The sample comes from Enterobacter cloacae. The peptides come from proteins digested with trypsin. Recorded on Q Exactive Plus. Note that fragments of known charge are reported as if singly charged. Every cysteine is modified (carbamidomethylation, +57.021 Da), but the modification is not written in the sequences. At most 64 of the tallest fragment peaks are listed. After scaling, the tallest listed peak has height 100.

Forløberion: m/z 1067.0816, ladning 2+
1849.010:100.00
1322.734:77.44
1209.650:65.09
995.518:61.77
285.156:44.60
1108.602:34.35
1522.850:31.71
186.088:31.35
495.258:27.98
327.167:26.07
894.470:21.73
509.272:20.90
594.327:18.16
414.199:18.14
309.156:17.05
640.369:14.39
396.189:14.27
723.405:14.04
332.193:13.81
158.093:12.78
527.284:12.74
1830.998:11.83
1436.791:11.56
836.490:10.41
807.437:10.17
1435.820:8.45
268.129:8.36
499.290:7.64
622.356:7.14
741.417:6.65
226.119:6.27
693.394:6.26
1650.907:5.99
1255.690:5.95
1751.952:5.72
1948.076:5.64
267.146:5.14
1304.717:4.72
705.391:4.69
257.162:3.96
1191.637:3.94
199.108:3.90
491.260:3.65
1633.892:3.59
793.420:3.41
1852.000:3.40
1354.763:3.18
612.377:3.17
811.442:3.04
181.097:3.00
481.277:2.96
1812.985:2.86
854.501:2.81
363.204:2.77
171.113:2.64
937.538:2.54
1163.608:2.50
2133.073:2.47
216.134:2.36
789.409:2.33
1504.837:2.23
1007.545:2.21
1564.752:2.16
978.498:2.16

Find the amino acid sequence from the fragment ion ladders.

At charge 2+, a precursor m/z of 1067.0816 gives a neutral mass of 2132.149 Da.

y ladder, starting at 19.018 for water plus a proton, read from the C-terminus:
y(n) 332.193: +313.175 = a gap that this step does not resolve
y(n) 495.258: +163.065 = Y
y(n) 594.327: +99.069 = V
y(n) 693.394: +99.067 = V
y(n) 807.437: +114.043 = N
y(n) 894.470: +87.033 = S
y(n) 995.518: +101.048 = T
y(n) 1108.602: +113.084 = L/I
y(n) 1209.650: +101.048 = T
y(n) 1322.734: +113.084 = L/I
y(n) 1435.820: +113.086 = L/I
y(n) 1522.850: +87.030 = S
y(n) 1650.907: +128.057 = Q
y(n) 1751.952: +101.045 = T
y(n) 1849.010: +97.058 = P
y(n) 1948.076: +99.066 = V
From: last y ion; to: whole peptide (MH+); difference: 185.08 = a gap that may be A + N, or G + Q (this step gives no order)

The b series goes from the N-terminus, and its starting value is a proton (1.007):
b2 186.088: +185.081 = a gap that may be A + N, or G + Q (this step gives no order)
b3 285.156: +99.068 = V

Result: (185.081 Da)VPTQSLLTLTSNVVY(313.175 Da), incomplete where a mass is shown. Leu and Ile weigh the same, so both are written L.

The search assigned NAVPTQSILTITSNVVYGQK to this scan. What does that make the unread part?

NA accounts for the 185.081 gap (calc. 185.080).
GQK accounts for the 313.175 gap (calc. 313.175).
Whole peptide: calculated 2132.148 Da, measured 2132.149.

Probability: 99%
Assignments: 158.09: a2, 171.11: int AV, 181.10: int PT-H2O, 186.09: b2, 199.11: int PT, 257.16: a3, 267.15: b3-H2O, 268.13: b3-NH3, 285.16: b3, 309.16: int PTQ-H2O, 327.17: int PTQ, 332.19: y3, 414.20: int PTQS, 495.26: y4, 527.28: int PTQSI, 594.33: y5, 640.37: int PTQSIL, 693.39: y6, 793.42: b8-H2O, 807.44: y7, 894.47: y8, 978.50: y9-NH3, 995.52: y9, 1007.55: b10-H2O, 1108.60: y10, 1191.64: y11-H2O, 1209.65: y11, 1304.72: y12-H2O, 1322.73: y12, 1435.82: y13, 1504.84: y14-H2O, 1522.85: y14, 1633.89: y15-NH3, 1650.91: y15, 1751.95: y16, 1831.00: y17-H2O, 1849.01: y17, 1948.08: y18